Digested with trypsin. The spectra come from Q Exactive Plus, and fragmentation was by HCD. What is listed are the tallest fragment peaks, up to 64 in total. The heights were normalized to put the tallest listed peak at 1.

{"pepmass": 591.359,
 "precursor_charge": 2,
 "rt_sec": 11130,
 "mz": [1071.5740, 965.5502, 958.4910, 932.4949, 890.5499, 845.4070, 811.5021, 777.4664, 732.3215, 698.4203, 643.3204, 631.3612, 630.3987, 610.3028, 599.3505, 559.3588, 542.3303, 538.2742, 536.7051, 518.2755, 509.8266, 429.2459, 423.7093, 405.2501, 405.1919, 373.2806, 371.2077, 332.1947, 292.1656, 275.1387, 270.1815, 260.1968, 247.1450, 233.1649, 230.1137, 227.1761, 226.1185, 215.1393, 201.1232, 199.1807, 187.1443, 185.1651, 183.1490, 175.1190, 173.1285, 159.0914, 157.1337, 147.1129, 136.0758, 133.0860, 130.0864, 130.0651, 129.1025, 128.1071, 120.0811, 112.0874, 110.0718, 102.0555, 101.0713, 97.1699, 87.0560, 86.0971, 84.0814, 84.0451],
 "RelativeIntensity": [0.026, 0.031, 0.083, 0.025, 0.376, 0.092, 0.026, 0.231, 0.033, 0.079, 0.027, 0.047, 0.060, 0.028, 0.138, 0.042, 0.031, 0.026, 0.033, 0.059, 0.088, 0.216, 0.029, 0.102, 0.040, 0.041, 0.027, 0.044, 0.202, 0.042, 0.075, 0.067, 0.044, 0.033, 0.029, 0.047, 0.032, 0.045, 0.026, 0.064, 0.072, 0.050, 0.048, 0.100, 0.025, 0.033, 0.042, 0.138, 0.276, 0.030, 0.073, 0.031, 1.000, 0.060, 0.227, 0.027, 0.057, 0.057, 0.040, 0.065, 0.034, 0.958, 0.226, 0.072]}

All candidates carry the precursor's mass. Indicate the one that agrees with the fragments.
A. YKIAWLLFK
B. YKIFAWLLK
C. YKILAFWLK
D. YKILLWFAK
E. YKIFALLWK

B.

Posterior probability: 0.99
Interpreted peaks:
129.1025 y1-H2O
86.0971 Imm-L/I
890.5499 y7
136.0758 Imm-Y
777.4664 y6
120.0811 Imm-F
84.0814 Imm-K-NH3
292.1656 b2
147.1129 y1
405.2501 b3
509.8266 y8++
130.0864 y1-NH3
260.1968 y2
199.1807 LL-CO internal
630.3987 y5
518.2755 IFAW internal
227.1761 LL internal
332.1947 IFA internal
559.3588 y4
275.1387 b2-NH3
373.2806 y3
405.1919 FAW internal
159.0914 Imm-W
542.3303 y4-NH3
371.2077 AWL internal